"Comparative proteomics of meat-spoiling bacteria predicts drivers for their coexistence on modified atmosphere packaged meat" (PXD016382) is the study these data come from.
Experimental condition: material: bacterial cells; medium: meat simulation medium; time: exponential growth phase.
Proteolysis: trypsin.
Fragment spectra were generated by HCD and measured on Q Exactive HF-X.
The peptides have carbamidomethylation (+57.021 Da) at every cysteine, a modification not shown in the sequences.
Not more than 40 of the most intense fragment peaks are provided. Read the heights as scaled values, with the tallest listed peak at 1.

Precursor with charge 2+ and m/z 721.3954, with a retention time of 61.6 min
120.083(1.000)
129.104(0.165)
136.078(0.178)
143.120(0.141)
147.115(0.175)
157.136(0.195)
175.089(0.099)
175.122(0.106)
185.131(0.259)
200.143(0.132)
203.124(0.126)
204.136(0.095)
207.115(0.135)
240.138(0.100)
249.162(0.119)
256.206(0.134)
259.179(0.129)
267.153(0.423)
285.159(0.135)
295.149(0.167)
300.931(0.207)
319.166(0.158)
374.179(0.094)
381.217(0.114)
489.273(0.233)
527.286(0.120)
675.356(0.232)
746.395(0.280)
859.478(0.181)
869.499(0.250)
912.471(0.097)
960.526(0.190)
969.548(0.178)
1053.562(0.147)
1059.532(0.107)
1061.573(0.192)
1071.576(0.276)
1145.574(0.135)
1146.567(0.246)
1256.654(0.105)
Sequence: N[Ammonia-loss]GLLTTLAWGIDGK 25%
What each peak is: y1-H2O 129.104, y1 147.115, y2 204.136, a3 240.138, y3 319.166, b4 381.217, y5 489.273, y6 675.356, y7 746.395, y8 859.478, y9 960.526, y10 1061.573